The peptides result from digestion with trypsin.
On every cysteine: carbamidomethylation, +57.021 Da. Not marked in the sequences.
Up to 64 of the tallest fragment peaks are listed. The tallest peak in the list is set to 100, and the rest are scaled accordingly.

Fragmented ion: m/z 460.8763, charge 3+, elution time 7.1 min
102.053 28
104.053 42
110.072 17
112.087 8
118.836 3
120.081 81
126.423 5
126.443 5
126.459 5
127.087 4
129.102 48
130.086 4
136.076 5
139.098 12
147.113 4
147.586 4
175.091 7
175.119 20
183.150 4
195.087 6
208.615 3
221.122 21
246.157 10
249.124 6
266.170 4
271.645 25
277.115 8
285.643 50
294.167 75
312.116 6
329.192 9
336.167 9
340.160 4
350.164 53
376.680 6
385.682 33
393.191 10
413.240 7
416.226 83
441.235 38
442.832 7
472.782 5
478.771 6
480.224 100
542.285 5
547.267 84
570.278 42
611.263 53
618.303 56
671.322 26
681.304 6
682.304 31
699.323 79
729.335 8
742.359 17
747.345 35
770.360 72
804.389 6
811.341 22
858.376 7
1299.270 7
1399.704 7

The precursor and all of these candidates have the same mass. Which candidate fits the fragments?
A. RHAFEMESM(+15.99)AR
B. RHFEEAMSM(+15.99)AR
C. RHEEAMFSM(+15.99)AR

Answer: B
b and y ion matches: 6 for A, 17 for B and 6 for C.

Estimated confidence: confident
Peak identities:
175.119  y1
246.157  y2
393.191  y3
480.224  y4
611.263  y5
682.304  y6
811.341  y7
294.167  b2
147.586  b2++
441.235  b3
221.122  b3++
570.278  b4
285.643  b4++
699.323  b5
350.164  b5++
770.360  b6
385.682  b6++
329.192  y3-CH4SO
416.226  y4-CH4SO
547.267  y5-CH4SO
618.303  y6-CH4SO
747.345  y7-CH4SO
681.304  b5-H2O
376.680  b6-H2O++
266.170  a2
413.240  a3
542.285  a4
671.322  a5
742.359  a6
104.053  immonium M
110.072  immonium H
112.087  immonium R-NH3
120.081  immonium F